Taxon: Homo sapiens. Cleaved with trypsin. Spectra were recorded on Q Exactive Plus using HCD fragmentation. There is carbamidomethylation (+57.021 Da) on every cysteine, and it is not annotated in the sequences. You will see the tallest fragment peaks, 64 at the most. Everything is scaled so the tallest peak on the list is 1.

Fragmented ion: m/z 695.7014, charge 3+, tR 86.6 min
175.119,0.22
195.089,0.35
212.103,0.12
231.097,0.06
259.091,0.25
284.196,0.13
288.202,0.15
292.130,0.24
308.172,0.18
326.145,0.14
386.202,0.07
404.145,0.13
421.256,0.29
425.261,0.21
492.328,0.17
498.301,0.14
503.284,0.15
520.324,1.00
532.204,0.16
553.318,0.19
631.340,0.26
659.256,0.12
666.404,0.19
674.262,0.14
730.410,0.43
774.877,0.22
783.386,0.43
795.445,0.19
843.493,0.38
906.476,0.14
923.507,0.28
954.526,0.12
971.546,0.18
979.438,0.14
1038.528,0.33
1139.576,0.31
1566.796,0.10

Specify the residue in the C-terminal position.
The residue is arginine (R).

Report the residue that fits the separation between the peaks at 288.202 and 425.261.
The gap equals 137.059 and corresponds to histidine (H), which has a residue mass of 137.059.

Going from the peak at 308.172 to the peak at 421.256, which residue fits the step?
The separation is 113.084, consistent with leucine or isoleucine (L/I) at residue mass 113.084.

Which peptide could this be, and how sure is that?
HGLLVPNNTTDQELQHIR
Est. probability: 99%

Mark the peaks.
m/z 175.12: y1
m/z 195.09: b2
m/z 212.10: int PN
m/z 284.20: int GLL
m/z 288.20: y2
m/z 308.17: b3
m/z 326.15: int PNN
m/z 421.26: b4
m/z 425.26: y3
m/z 492.33: a5
m/z 520.32: b5
m/z 553.32: y4
m/z 666.40: y5
m/z 774.88: y13-NH3^2
m/z 783.39: y13^2
m/z 795.45: y6
m/z 906.48: y7-NH3
m/z 923.51: y7
m/z 1038.53: y8
m/z 1139.58: y9

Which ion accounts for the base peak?
The peak at m/z 520.324 comes from b5, that is, the first 5 residues (HGLLV), charge 1+.

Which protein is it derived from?
Eukaryotic translation initiation factor 6 (EIF6, P56537), residues 68 to 85.

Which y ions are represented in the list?
y1, y2, y3, y4, y5, y6, y7, y8, y9 and y13.